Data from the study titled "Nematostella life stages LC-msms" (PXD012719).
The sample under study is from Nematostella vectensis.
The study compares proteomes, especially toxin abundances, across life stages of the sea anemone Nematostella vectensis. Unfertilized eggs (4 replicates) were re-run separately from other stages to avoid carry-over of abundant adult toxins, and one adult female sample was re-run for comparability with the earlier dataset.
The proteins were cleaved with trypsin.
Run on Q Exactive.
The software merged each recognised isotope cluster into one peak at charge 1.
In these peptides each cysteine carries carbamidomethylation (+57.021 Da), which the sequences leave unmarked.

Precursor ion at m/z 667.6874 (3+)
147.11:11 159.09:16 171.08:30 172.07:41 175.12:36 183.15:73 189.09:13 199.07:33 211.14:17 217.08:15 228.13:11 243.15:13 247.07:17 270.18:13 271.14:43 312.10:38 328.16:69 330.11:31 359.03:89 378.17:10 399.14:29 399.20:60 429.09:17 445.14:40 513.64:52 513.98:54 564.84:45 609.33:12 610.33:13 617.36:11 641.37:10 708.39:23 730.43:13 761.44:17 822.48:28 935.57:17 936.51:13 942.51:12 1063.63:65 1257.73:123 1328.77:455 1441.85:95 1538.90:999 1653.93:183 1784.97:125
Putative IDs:
* ESMDPIAELLSQLSGVRR (almost certain)
Modifications: none
Molecular formula: C84H145N25O29S
Precursor error: +2.1 ppm
Share of listed intensity explained: 74%
Bond coverage: 9 of 17
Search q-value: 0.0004
Source protein: RING-type E3 ubiquitin transferase (NEMVEDRAFT_v1g189692, A7SGR5)
Species: Nematostella vectensis
Measured neutral mass: 2000.040 Da
Order not shown by the fragments: L9-R17
Fragment ions:
175.12  y(1) +R
564.84  y(10)(2+)
1257.73  y(11) +E
1328.77  y(12) +A
1441.85  y(13) +I
1538.90  y(14) +P
1653.93  y(15) +D
1784.97  y(16) +M
936.51  y(17)(2+) +S
217.08  b(2) +ES
761.44  y(14)-NH3(2+)
199.07  b(2)-H2O
330.11  b(3)-H2O
445.14  b(4)-H2O
189.09  a(2)
183.15  internal PI-CO
211.14  internal PI
247.07  internal MD